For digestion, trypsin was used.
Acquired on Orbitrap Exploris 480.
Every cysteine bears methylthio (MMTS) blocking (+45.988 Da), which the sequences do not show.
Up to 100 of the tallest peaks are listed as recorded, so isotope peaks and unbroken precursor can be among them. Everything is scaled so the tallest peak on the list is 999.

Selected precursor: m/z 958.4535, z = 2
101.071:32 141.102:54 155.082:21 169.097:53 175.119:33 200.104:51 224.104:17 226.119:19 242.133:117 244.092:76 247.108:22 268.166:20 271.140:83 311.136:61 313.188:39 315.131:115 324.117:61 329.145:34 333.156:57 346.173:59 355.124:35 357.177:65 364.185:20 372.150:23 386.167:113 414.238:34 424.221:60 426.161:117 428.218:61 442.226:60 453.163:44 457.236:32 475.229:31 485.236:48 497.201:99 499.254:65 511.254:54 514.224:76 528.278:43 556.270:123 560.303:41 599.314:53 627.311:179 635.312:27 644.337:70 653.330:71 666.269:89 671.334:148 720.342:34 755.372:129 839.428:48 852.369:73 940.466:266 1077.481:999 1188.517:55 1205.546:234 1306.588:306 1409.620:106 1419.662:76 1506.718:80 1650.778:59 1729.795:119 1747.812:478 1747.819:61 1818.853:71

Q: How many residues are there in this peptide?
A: It contains 18 residues.

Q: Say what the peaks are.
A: y1 = 175.119 | y2 = 324.117 | y3 = 453.163 | y5 = 666.269 | y7 = 852.369 | y9 = 1077.481 | y10 = 1205.546 | y11 = 1306.588 | y12 = 1419.662 | y13 = 1506.718 | y15 = 1650.778 | y16 = 1747.812 | y17 = 1818.853 | b2 = 169.097 | b9 = 839.428 | y10-17 = 1188.517 | y16-18 = 1729.795 | a2 = 141.102 | int PG = 155.082 | int QP = 226.119 | int VNV = 313.188 | int PGSS = 329.145 | immonium Q = 101.071

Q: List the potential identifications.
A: PAPGSSLTQPQSVNVECR
Match confidence: 99%
Competing matches: n/a

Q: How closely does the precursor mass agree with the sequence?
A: Taking 958.4537 as the calculated m/z, the error equals -0.2 ppm.

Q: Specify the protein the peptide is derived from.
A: Zona pellucida sperm-binding protein 3 (AOXY_G29613, A0AAD8FTQ6, Acipenser oxyrinchus), residues 212 to 229.

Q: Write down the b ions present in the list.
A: b2 and b9.

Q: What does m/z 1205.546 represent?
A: The signal at m/z 1205.546 is annotated y10: the last 10 residues (QPQSVNVECR), charge 1+.